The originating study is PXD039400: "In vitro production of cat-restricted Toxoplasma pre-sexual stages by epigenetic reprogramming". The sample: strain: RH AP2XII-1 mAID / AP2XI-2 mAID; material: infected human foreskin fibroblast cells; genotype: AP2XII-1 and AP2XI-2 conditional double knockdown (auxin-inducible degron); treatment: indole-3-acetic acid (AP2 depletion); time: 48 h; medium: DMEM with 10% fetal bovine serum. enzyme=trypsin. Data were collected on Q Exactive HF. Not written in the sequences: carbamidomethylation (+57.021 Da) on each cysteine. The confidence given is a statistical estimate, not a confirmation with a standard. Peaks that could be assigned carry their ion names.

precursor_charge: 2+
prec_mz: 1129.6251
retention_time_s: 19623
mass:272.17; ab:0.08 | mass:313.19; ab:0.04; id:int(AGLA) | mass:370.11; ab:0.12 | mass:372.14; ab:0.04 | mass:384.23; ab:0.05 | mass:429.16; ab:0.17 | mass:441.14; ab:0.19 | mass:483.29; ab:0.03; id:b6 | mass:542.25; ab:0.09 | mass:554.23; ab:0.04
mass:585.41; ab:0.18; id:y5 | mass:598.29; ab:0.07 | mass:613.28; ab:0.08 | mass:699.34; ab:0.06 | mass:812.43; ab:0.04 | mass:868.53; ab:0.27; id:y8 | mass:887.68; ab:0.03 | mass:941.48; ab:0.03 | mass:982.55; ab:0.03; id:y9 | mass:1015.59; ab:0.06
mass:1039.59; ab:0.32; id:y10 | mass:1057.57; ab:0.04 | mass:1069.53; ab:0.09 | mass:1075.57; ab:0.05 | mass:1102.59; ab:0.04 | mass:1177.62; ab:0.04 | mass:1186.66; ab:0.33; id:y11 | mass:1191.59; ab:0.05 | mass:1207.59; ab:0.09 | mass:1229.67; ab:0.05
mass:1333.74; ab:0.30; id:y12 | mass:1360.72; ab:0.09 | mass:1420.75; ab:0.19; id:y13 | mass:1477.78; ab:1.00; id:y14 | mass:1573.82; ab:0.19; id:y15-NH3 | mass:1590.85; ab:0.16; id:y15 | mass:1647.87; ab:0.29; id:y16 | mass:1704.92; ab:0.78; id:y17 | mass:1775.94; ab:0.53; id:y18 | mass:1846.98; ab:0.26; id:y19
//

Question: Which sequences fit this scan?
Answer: AVAGLAAGGLGSFFGNPADLALIR (99%)

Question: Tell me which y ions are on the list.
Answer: y5, y8, y9, y10, y11, y12, y13, y14, y15, y16, y17, y18 and y19.